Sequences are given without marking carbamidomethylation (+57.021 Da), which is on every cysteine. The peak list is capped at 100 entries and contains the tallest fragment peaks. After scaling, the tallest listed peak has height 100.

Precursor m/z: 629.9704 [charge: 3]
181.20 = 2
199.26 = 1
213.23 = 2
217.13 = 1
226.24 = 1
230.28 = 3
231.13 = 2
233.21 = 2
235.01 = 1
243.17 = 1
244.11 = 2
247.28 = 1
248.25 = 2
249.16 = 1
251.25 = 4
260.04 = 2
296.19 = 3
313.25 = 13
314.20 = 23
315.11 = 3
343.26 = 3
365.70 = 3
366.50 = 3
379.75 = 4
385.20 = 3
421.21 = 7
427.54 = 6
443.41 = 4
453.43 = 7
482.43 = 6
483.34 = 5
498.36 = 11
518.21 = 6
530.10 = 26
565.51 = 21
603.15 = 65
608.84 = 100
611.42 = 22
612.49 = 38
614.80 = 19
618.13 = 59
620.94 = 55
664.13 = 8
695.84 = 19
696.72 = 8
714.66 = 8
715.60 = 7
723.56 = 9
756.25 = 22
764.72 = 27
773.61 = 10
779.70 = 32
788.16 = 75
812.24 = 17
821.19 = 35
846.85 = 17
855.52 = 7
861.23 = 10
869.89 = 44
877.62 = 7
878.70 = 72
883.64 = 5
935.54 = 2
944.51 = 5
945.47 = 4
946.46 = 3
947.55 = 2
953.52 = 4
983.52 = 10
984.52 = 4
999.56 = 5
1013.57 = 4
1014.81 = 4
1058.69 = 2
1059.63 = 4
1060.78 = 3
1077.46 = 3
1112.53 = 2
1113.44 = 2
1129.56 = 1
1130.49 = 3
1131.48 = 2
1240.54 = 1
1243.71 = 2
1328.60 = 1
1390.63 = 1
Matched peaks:
230.28  b2-H2O
248.25  b2
296.19  y2-H2O
314.20  y2
343.26  b3-H2O
379.75  b6++
443.41  y3
453.43  b7++
498.36  b4
565.51  y8++
695.84  y10++
723.56  b11++
764.72  y11++
788.16  b12++
812.24  y12-H2O++ or y12-NH3++
821.19  y12++
861.23  b13-NH3++
878.70  y13++
983.52  y7
984.52  y7 M+1
1130.49  y8
1131.48  y8 M+1
1243.71  y9
1390.63  y10
Candidates: {"K[Label:2H(4)]DLHFLM[Oxidation]ECNHEYK[Label:2H(4)]": 0.99}
Elemental formula: C82H114[2H]8N22O25S2; Calculated mass: 1886.8895 Da; Protein: Sorting nexin-9 (SNX9, Q9Y5X1); Position in protein: 484-497; Species: Homo sapiens; Order taken from the database: E8-H11, Y13-K14

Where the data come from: Taxon: Homo sapiens. Sample conditions: strain: Flp-In T-REx 293; material: cells; time: 3 h induction. The proteins had been digested by trypsin. Instrument: LTQ Orbitrap Elite. Fragment masses are of low resolution, good to about 0.5 m/z.